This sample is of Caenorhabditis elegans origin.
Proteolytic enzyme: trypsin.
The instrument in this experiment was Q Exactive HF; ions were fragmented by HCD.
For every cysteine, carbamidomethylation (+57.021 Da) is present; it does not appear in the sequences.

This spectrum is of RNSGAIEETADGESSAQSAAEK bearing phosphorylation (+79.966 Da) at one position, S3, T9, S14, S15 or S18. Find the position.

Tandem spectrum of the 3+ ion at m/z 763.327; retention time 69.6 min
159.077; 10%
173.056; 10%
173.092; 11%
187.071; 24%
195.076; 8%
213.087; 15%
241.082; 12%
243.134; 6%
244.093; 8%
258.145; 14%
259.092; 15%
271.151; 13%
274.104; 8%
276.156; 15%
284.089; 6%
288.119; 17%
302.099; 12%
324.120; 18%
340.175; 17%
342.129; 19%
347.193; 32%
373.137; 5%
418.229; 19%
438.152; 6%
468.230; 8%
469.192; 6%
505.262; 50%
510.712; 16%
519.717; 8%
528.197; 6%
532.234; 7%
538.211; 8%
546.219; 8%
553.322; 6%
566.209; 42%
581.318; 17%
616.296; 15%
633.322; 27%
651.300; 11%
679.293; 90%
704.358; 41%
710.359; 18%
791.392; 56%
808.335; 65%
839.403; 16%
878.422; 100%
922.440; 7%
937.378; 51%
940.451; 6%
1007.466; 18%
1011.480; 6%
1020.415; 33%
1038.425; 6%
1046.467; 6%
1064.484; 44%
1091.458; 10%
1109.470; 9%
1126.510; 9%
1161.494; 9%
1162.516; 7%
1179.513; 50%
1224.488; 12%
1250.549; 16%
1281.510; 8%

It is on S3, making the peptide RNS(ph)GAIEETADGESSAQSAAEK. The site that agrees with b5+ at 566.209, b6+ at 679.293 and b7+ at 808.335 is S3 and not T9. Putting the modification on S3 matches b6+ at 679.293, b7+ at 808.335 and y9+ at 878.422; putting it on S14 does not. Looking at b6+ at 679.293, b7+ at 808.335 and y9+ at 878.422, the match is with S3, not with S15.

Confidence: very high, 99%
Explained peaks: 878.422 (y9+); 679.293 (b6+); 808.335 (b7+); 791.392 (y8+); 937.378 (b8+); 1179.513 (y12+); 505.262 (y5+); 1064.484 (y11+); 566.209 (b5+); 704.358 (y7+); 1020.415 (b9-H2O+); 347.193 (y3+); 633.322 (y6+); 187.071 (int(AD)); 418.229 (y4+); 710.359 (b7-H3PO4+); 1007.466 (y10+); 581.318 (b6-H3PO4+); 288.119 (int(TAD)); 340.175 (b3-H3PO4+); 839.403 (b8-H3PO4+); 1250.549 (y13+); 510.712 (b9-H2O++); 259.092 (int(EE)); 616.296 (y6-NH3+); 276.156 (y2+); 258.145 (y2-H2O+); 271.151 (b2+); 241.082 (int(EE-H2O)); 1224.488 (b11+); 302.099 (int(DGE)); 173.092 (int(TA)); 651.300 (a6+); 1091.458 (b10-H2O+); 173.056 (int(DG)); 159.077 (int(SA)); 1109.470 (b10+); 1161.494 (y12-H2O+); 1126.510 (b11-H3PO4+); 274.104 (int(GES)); 468.230 (b5-H3PO4+); 519.717 (b9++); 244.093 (int(ADG)); 538.211 (a5+); 1281.510 (b12+); 284.089 (int(DGE-H2O)); 1038.425 (b9+); 1046.467 (y11-H2O+); 469.192 (b8++); 438.152 (b3+); 243.134 (int(IE)); 1011.480 (b10-H3PO4+); 940.451 (b9-H3PO4+); 373.137 (int(ADGE))